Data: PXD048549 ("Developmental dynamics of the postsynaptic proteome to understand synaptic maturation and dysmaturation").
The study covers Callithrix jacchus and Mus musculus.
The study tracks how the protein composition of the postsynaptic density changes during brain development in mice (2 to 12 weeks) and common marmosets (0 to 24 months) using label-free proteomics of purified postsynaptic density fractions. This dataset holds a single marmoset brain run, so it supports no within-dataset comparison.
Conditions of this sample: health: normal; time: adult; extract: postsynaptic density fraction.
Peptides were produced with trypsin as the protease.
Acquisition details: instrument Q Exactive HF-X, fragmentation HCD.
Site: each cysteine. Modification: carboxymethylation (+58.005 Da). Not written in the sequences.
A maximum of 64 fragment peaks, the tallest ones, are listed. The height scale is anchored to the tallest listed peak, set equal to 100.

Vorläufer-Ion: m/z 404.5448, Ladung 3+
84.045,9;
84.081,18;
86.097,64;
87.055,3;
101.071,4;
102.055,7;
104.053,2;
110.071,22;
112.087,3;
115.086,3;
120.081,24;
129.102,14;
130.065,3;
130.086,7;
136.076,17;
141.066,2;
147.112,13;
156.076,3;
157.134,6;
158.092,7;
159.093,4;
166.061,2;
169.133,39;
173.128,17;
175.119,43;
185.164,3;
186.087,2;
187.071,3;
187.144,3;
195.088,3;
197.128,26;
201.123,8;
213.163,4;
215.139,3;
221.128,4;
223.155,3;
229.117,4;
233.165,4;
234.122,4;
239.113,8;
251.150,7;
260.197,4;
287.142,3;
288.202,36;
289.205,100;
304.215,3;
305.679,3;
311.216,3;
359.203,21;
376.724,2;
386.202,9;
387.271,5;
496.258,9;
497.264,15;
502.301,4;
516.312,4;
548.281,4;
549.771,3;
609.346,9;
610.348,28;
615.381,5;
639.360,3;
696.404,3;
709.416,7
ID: LANCHLDLVR, near certain, 99%
Modifications: only the fixed ones
Explained intensity: 24%
Observed mass: 1210.613 Da
Fragment matches: 86.097 [imm(L/I)], 87.055 [imm(N)], 110.071 [imm(H)], 112.087 [imm(R-NH3)], 157.134 [a2], 158.092 [y1-NH3], 175.119 [y1], 376.724 [y6^2], 387.271 [y3], 502.301 [y4], 549.771 [y9^2], 615.381 [y5]